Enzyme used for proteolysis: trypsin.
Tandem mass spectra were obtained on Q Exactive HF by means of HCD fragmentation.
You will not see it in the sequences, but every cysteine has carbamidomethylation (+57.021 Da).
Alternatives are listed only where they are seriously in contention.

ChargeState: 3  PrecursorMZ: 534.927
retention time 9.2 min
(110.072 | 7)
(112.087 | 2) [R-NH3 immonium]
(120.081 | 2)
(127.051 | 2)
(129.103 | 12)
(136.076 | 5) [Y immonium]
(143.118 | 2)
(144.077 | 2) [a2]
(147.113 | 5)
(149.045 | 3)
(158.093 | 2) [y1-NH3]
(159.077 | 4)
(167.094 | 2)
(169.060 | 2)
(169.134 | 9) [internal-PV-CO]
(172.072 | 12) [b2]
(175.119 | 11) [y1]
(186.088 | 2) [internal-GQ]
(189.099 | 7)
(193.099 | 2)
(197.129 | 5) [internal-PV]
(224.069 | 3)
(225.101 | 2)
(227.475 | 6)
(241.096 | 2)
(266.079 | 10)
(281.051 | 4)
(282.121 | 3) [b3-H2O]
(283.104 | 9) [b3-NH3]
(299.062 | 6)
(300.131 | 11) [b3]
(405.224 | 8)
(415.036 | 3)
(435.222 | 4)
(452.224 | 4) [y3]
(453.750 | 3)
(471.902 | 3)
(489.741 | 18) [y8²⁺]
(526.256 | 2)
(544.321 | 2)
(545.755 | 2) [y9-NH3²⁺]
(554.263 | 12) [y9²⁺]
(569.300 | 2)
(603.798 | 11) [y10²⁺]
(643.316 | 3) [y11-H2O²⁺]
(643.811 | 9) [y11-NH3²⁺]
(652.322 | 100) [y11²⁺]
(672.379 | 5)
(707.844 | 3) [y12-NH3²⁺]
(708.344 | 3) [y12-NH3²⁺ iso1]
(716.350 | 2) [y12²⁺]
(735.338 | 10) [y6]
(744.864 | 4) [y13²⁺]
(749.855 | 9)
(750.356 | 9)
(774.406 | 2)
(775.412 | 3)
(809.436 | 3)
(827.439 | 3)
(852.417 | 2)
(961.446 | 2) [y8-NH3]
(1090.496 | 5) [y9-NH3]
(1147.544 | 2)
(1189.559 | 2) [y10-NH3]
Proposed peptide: NGQPVESRPGEYNR (99%)
Intensity explained: 64%
Backbone bonds with an ion: 9 of 13
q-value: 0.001
Precursor neutral mass: 1601.759 Da
Order not fixed by the main ion series: S7-R8, P9-E11, Y12-N13